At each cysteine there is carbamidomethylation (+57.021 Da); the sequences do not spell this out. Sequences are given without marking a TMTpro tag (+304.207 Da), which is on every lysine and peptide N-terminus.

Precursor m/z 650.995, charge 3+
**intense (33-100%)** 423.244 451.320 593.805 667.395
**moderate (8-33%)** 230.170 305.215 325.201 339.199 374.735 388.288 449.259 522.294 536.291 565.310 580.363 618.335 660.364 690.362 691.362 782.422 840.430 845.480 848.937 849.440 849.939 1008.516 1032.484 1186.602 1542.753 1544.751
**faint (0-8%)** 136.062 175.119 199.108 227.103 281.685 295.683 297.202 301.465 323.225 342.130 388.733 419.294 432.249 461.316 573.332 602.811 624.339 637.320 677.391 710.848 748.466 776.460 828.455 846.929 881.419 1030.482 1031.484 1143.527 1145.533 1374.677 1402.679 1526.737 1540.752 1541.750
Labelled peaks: 451.32 = y1, 580.36 = y2, 667.40 = y3, 782.42 = y4, 1008.52 = y6, 461.32 = b1, 295.68 = b2++, 677.39 = b3, 339.20 = b3++, 776.46 = b4, 388.73 = b4++, 573.33 = b2-NH3, 660.36 = b3-NH3, 845.48 = b5-H3PO4, 423.24 = b5-H3PO4++, 536.29 = b7-H3PO4++, 1186.60 = b8-H3PO4, 593.81 = b8-H3PO4++, 637.32 = b9-H3PO4++, 1402.68 = b10-H3PO4, 748.47 = a4, 618.34 = prec-H3PO4+++, 199.11 = int PE-CO, 227.10 = int PE, 342.13 = int PED, 305.22 = intact tag
Proposed sequence: RESVS[Phospho]PEDSEK (very high)
Formula: C66[13C]14H134N17[15N]4O32P; Matched intensity: 55%; Taxon: Mus musculus; Precursor neutral mass: 1949.963 Da; Order not fixed by the main ion series: P6-E7

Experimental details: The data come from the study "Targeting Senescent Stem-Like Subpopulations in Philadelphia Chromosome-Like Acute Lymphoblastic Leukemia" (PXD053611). Sample: Mus musculus. Conditions of this sample: run type: fraction series; material: leukemia cells from xenograft; health: CRLF2-rearranged Ph-like B-cell acute lymphoblastic leukemia; treatment: ruxolitinib in vivo; extract: TiO2 phosphopeptide enrichment; mixed channels: ruxolitinib 0, 3, 7, 28, 56 days in two xenograft models; fraction: 15. Protease for the digest: trypsin. Spectra from Q Exactive HF, fragmentation method HCD.